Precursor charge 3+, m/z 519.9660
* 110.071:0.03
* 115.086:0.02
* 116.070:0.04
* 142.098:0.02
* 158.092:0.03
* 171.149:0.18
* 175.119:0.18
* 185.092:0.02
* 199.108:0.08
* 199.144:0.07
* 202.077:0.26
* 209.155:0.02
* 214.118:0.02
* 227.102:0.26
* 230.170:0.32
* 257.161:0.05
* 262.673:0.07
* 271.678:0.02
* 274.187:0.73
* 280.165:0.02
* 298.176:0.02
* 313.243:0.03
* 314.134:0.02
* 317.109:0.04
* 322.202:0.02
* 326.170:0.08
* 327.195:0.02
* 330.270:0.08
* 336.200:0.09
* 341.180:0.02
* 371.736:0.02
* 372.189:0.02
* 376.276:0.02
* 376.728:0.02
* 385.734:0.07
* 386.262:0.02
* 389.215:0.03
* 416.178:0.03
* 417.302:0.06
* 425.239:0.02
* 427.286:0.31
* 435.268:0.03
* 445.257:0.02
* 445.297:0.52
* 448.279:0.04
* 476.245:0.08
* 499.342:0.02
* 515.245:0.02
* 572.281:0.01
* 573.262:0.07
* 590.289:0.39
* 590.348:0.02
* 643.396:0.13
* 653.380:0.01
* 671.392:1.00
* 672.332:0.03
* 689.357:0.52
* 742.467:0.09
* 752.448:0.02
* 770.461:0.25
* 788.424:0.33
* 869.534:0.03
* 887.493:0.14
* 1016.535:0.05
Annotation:
175.119 y1 +R
274.187 y2 +V
389.215 y3 +D
476.245 y4 +S
590.289 y5 +N
689.357 y6 +V
788.424 y7 +V
887.493 y8 +V
1016.535 y9 +E
445.297 b2 +K[TMT6plex]S
271.678 b3^2+ +P
671.392 b4 +E
336.200 b4^2+
770.461 b5 +V
385.734 b5^2+
869.534 b6 +V
435.268 b6^2+
158.092 y1-NH3
257.161 y2-NH3
372.189 y3-NH3
572.281 y5-H2O
573.262 y5-NH3
672.332 y6-NH3
427.286 b2-H2O
262.673 b3-H2O^2+
653.380 b4-H2O
327.195 b4-H2O^2+
752.448 b5-H2O
376.728 b5-H2O^2+
330.270 a1
417.302 a2
643.396 a4
742.467 a5
171.149 int(VV-CO)
185.092 int(SP)
199.108 int(PE-CO)
199.144 int(VV)
214.118 int(VN)
227.102 int(PE)
314.134 int(SPE)
317.109 int(NSD)
326.170 int(PEV)
416.178 int(VNSD)
425.239 int(PEVV)
230.170 intact tag
Proposed sequence: K[TMT6plex]SPEVVVNSDVR 0.90 or [TMT6plex]-KSPEVVVNSDVR 0.10
Monoisotopic mass: 1556.8725 Da
Precursor mass error: +2.3 ppm
Cleavages seen: 10 of 11
Protein match: Bifunctional NAD pyrophosphatase/5'-nucleotidase (EU348_14820, A0A411DPU3)
Order taken from the database: K1-S2

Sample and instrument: In terms of species, the sample is from Chryseobacterium sp. P567. Digestion: trypsin. Acquired on Orbitrap Exploris 480 with HCD.